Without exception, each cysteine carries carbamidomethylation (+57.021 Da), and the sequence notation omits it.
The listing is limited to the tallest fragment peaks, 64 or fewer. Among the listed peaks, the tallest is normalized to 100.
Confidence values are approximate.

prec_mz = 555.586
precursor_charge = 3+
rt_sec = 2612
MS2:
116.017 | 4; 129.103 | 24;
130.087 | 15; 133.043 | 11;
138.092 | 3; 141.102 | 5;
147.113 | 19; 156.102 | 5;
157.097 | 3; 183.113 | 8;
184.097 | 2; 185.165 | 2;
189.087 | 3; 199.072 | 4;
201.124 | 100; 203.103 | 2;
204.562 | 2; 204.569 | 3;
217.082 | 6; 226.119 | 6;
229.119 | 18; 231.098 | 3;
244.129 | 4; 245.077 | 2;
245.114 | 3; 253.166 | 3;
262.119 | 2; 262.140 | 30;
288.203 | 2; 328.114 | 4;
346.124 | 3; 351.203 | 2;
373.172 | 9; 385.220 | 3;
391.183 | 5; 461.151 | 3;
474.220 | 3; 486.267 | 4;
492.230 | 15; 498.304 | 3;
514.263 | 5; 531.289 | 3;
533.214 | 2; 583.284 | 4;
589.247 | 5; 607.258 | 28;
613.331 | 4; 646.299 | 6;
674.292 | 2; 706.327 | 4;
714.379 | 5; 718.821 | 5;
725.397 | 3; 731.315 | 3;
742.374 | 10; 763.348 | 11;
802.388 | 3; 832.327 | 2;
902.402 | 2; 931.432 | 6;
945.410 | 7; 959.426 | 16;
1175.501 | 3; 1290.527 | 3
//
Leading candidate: DLIRDECGVDTQ(+0.98)DK
Confidence: confident
Mods: deamidation on Q12; Chemical formula: C66H109N19O29S; Calculated mass: 1663.7359 Da; Order not shown by the fragments: D1-L2, I3-R4
Peaks accounted for: y1-H2O (129.10), y1-NH3 (130.09), imm. C(cam) (133.04), y1 (147.11), int(GV) (157.10), int(DT-CO) (189.09), int(DT-H2O) (199.07), a2 (201.12), int(TQ(+0.98)-CO) (203.10), int(DT) (217.08), b2 (229.12), int(TQ(+0.98)) (231.10), y2-H2O (244.13), int(DE) (245.08), y2-NH3 (245.11), y2 (262.14), int(DTQ(+0.98)-H2O) (328.11), int(DTQ(+0.98)) (346.12), y3-H2O (373.17), int(IRD) (385.22), y3 (391.18), int(DTQ(+0.98)D) (461.15), y4-H2O (474.22), y4 (492.23), b4 (498.30), int(IRDE) (514.26), y5-H2O (589.25), y5 (607.26), b5 (613.33), y6 (706.33), a6 (714.38), y12++ (718.82), b6 (742.37), y7 (763.35), b7 (902.40), a8 (931.43), b8 (959.43)

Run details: Proteins were cut into peptides with trypsin. The instrument in this experiment was Q Exactive.